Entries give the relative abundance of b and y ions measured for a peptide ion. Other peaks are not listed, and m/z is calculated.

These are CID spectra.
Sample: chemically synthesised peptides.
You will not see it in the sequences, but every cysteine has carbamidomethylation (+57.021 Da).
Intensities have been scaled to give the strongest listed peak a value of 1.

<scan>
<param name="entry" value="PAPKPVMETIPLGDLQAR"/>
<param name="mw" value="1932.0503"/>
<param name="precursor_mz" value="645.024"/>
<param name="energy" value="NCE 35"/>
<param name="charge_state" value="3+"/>
<mz_array>869.484 435.246 532.794 1064.581 659.347 951.497 602.326 772.431 882.987 581.320 425.728 487.299 666.373 850.449 844.458 590.366 780.429 491.788 374.215 606.833 721.407 879.977 394.245 723.887 542.311 770.414 834.461 672.353 982.568 246.152 246.156 918.506 1083.616 244.153 637.862 330.177 361.207 491.298 266.150 1161.634 1212.658 1442.767 1343.699</mz_array>
<intensity_array>1.00 0.67 0.39 0.26 0.15 0.07 0.05 0.05 0.05 0.05 0.04 0.03 0.03 0.03 0.02 0.02 0.02 0.02 0.02 0.02 0.02 0.01 0.01 0.01 0.01 0.01 0.01 0.01 0.01 0.01 0.01 0.01 0.01 0.01 0.01 0.01 0.01 0.01 0.01 0.01 0.01 0.01 0.01</intensity_array>
<ion>"y8" "y8(2+)" "b10(2+)" "b10" "y6" "b9" "y5" "y7" "y16(2+)" "b11(2+)" "b8(2+)" "y4" "b13(2+)" "b8" "b16(2+)" "b6" "b15(2+)" "y9(2+)" "y3" "y11(2+)" "b7" "b17(2+)" "b4" "b14(2+)" "y10(2+)" "y14(2+)" "y15(2+)" "y12(2+)" "y9" "b5(2+)" "y2" "y17(2+)" "y10" "y4(2+)" "b12(2+)" "y6(2+)" "b7(2+)" "b5" "b3" "b11" "y11" "y13" "y12"</ion>
</scan>

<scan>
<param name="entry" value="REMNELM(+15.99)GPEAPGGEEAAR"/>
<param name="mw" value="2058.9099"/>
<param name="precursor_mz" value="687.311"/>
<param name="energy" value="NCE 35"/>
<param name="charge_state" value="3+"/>
<mz_array>637.779 786.374 570.768 393.691 920.396 602.260 644.285 542.257 660.277 977.418 1274.550 773.361 429.209 857.411 872.369 632.300 460.702 1140.528 907.888 531.234 943.406 822.370 986.454 807.848 1083.506 446.236 743.327 489.213 575.278 700.827 765.349 714.816 1203.513 387.184 317.193 887.890 537.739 246.156 266.121 1287.563 286.151 417.191 952.412 209.099 345.164 316.654 288.143 1074.471 689.321 223.622 1371.603</mz_array>
<intensity_array>1.00 0.83 0.23 0.22 0.21 0.19 0.19 0.15 0.15 0.11 0.09 0.08 0.07 0.06 0.06 0.05 0.05 0.05 0.04 0.04 0.04 0.03 0.03 0.03 0.03 0.03 0.03 0.02 0.02 0.02 0.02 0.02 0.02 0.02 0.02 0.01 0.01 0.01 0.01 0.01 0.01 0.01 0.01 0.01 0.01 0.01 0.01 0.01 0.01 0.01 0.01</intensity_array>
<ion>"b11(2+)" "y8" "y12(2+)" "y8(2+)" "b7" "b10(2+)" "y13(2+)" "y11(2+)" "b5" "b8" "b11" "b6" "y9(2+)" "y9" "b16(2+)" "y6" "b7(2+)" "y12" "b17(2+)" "b4" "b18(2+)" "y16(2+)" "y10" "b15(2+)" "y11" "y4" "b14(2+)" "b8(2+)" "y5" "y14(2+)" "y15(2+)" "b13(2+)" "b10" "b6(2+)" "y3" "y17(2+)" "b9(2+)" "y2" "b4(2+)" "y13" "b2" "b3" "y18(2+)" "b3(2+)" "y7(2+)" "y6(2+)" "y5(2+)" "b9" "y7" "y4(2+)" "b12"</ion>
</scan>

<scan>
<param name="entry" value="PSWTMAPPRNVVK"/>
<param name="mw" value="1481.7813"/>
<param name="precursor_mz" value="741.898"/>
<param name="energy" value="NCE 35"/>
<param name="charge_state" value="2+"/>
<mz_array>809.499 880.536 619.311 674.297 649.856 1011.577 668.845 1336.683 1112.625 1237.615 712.446 569.777 603.260 693.372 472.219 371.171 1024.503 615.394 246.181 771.349 556.816 459.293 1138.546 868.402 506.292 345.250 1298.704 1385.736 405.253</mz_array>
<intensity_array>1.00 0.32 0.22 0.19 0.18 0.17 0.14 0.13 0.11 0.10 0.09 0.08 0.07 0.06 0.06 0.04 0.03 0.03 0.02 0.02 0.02 0.02 0.01 0.01 0.01 0.01 0.01 0.01 0.01</intensity_array>
<ion>"y7" "y8" "b11(2+)" "b6" "y11(2+)" "y9" "b12(2+)" "b12" "y10" "b11" "y6" "b10(2+)" "b5" "y12(2+)" "b4" "b3" "b9" "y5" "y2" "b7" "y10(2+)" "y4" "b10" "b8" "y9(2+)" "y3" "y11" "y12" "y7(2+)"</ion>
</scan>

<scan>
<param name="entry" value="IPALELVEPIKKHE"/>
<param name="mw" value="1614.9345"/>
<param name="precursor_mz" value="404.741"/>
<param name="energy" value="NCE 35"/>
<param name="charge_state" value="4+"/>
<mz_array>490.282 490.301 546.824 524.308 395.265 364.885 440.748 501.624 602.371 376.227 327.191 282.181 637.392 148.060 611.346 285.119 469.273 211.144 218.803 736.460 541.309 294.168 751.446 251.154 143.063 445.594 207.111 271.158 413.214 181.108 444.615 407.899 703.406 138.410 666.419 654.393 880.489</mz_array>
<intensity_array>1.00 1.00 0.50 0.31 0.30 0.29 0.25 0.19 0.16 0.14 0.08 0.08 0.07 0.02 0.02 0.02 0.02 0.02 0.01 0.01 0.01 0.01 0.01 0.01 0.01 0.01 0.01 0.01 0.01 0.01 0.01 0.01 0.01 0.01 0.01 0.01 0.01</intensity_array>
<ion>"y8(2+)" "b13(3+)" "y9(2+)" "b5" "b4" "y9(3+)" "y7(2+)" "y13(3+)" "b11(2+)" "y6(2+)" "y8(3+)" "b3" "b6" "y1" "y10(2+)" "y2" "y12(3+)" "b2" "y5(3+)" "b7" "y4" "y7(3+)" "y6" "y6(3+)" "y2(2+)" "y11(3+)" "y3(2+)" "y4(2+)" "y3" "y4(3+)" "b12(3+)" "y10(3+)" "y12(2+)" "y3(3+)" "b12(2+)" "y5" "y7"</ion>
</scan>

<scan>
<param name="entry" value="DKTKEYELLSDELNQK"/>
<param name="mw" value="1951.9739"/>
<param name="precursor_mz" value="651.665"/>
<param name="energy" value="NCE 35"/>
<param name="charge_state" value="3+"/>
<mz_array>833.400 560.798 746.368 504.256 782.891 946.484 631.341 604.314 1007.504 855.433 903.941 389.214 502.298 894.420 726.349 473.746 839.912 1059.568 765.378 661.827 244.129 447.714 1120.589 530.288 602.314 417.204 275.171 676.341 345.177 383.193 1188.611 316.174 1207.620 740.862 1322.647 195.111 919.481 1480.717 1451.690 1351.674</mz_array>
<intensity_array>1.00 0.59 0.32 0.26 0.23 0.21 0.18 0.17 0.16 0.15 0.15 0.13 0.12 0.10 0.10 0.09 0.08 0.07 0.07 0.06 0.05 0.05 0.05 0.04 0.04 0.03 0.02 0.01 0.01 0.01 0.01 0.01 0.01 0.01 0.01 0.01 0.01 0.01 0.01 0.01</intensity_array>
<ion>"y7" "b9(2+)" "y6" "b8(2+)" "b13(2+)" "y8" "y5" "b10(2+)" "b8" "y14(2+)" "b15(2+)" "y3" "y4" "b7" "b12(2+)" "y8(2+)" "b14(2+)" "y9" "b6" "b11(2+)" "b2" "b7(2+)" "b9" "y9(2+)" "b5" "y7(2+)" "y2" "y11(2+)" "b3" "b6(2+)" "y10" "y5(2+)" "b10" "y12(2+)" "b11" "y3(2+)" "y15(2+)" "y12" "b12" "y11"</ion>
</scan>

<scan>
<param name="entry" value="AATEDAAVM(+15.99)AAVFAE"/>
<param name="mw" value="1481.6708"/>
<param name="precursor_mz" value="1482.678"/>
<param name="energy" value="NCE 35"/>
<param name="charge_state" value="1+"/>
<mz_array>1117.519 1335.625 1264.588 1018.451 947.414 754.344 876.377 729.341 630.273 559.236 1340.604 995.487 853.412 1411.641 924.450 607.309 1239.556 488.199</mz_array>
<intensity_array>1.00 0.61 0.58 0.48 0.28 0.09 0.09 0.06 0.05 0.04 0.03 0.03 0.02 0.02 0.02 0.01 0.01 0.01</intensity_array>
<ion>"b12" "b14" "b13" "b11" "b10" "y7" "b9" "b8" "b7" "b6" "y13" "y10" "y8" "y14" "y9" "y6" "y12" "b5"</ion>
</scan>

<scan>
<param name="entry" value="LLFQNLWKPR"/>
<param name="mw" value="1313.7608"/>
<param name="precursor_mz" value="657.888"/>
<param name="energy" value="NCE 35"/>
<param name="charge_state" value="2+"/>
<mz_array>544.804 586.346 272.172 813.473 1088.600 400.267 601.346 941.532 699.430 915.509 729.429 1043.604 227.175 616.345 471.269 374.244 1140.656 407.240 502.302 522.305 350.219 1201.684</mz_array>
<intensity_array>1.00 0.36 0.34 0.31 0.28 0.27 0.22 0.21 0.14 0.13 0.11 0.07 0.06 0.05 0.04 0.03 0.02 0.02 0.02 0.02 0.01 0.01</intensity_array>
<ion>"y8(2+)" "y4" "y2" "y6" "y8" "y3" "y9(2+)" "y7" "y5" "b7" "b6" "b8" "b2" "b5" "y7(2+)" "b3" "b9" "y6(2+)" "b4" "b8(2+)" "y5(2+)" "y9"</ion>
</scan>

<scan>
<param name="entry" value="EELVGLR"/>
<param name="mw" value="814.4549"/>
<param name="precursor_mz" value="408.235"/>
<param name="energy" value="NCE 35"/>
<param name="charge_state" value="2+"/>
<mz_array>345.224 444.293 175.119 557.377 279.192 288.203 259.092 372.177 471.245 641.350 343.713 528.266 222.650 686.420</mz_array>
<intensity_array>1.00 0.13 0.07 0.06 0.05 0.03 0.02 0.01 0.01 0.01 0.01 0.01 0.01 0.01</intensity_array>
<ion>"y3" "y4" "y1" "y5" "y5(2+)" "y2" "b2" "b3" "b4" "b6" "y6(2+)" "b5" "y4(2+)" "y6"</ion>
</scan>

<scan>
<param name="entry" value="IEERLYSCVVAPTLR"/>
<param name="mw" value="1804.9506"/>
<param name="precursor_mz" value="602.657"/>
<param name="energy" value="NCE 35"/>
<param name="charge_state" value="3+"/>
<mz_array>486.303 557.341 656.409 575.782 625.316 660.834 526.247 782.419 243.655 1150.556 755.477 804.425 458.258 1051.488 891.457 328.708 846.941 389.251 501.774 279.174 446.232 717.898 1002.540 583.305 528.278 378.242 641.362 1249.625 1320.662 915.508 372.177 759.885 816.427 402.716 175.119 709.361 288.203 639.847 195.129</mz_array>
<intensity_array>1.00 0.94 0.85 0.59 0.59 0.37 0.17 0.15 0.13 0.12 0.10 0.07 0.07 0.06 0.05 0.04 0.04 0.04 0.04 0.04 0.03 0.03 0.03 0.02 0.02 0.02 0.02 0.02 0.01 0.01 0.01 0.01 0.01 0.01 0.01 0.01 0.01 0.01 0.01</intensity_array>
<ion>"y4" "y5" "y6" "b9(2+)" "b10(2+)" "b11(2+)" "b8(2+)" "y13(2+)" "y4(2+)" "b9" "y7" "b6" "y8(2+)" "b8" "b7" "y6(2+)" "y14(2+)" "y3" "y9(2+)" "y5(2+)" "b7(2+)" "y12(2+)" "y9" "y10(2+)" "b4" "y7(2+)" "b5" "b10" "b11" "y8" "b3" "b13(2+)" "b14(2+)" "b6(2+)" "y1" "b12(2+)" "y2" "y11(2+)" "y3(2+)"</ion>
</scan>

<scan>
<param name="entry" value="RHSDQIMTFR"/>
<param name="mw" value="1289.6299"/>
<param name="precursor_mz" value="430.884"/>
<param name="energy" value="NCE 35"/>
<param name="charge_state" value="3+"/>
<mz_array>554.276 312.646 369.188 423.235 624.285 248.617 398.213 496.226 667.360 277.641 737.369 381.199 294.167 322.187 334.183 175.119 485.232 499.242 795.418 567.772 212.121 191.103 868.409 455.726 910.445 997.477</mz_array>
<intensity_array>1.00 0.62 0.59 0.50 0.40 0.26 0.18 0.17 0.17 0.17 0.16 0.11 0.09 0.08 0.08 0.08 0.05 0.05 0.04 0.03 0.02 0.01 0.01 0.01 0.01 0.01</intensity_array>
<ion>"y4" "b5(2+)" "b6(2+)" "y3" "b5" "b4(2+)" "y6(2+)" "b4" "y5" "y4(2+)" "b6" "b3" "b2" "y2" "y5(2+)" "y1" "b8(2+)" "y8(2+)" "y6" "y9(2+)" "y3(2+)" "b3(2+)" "b7" "y7(2+)" "y7" "y8"</ion>
</scan>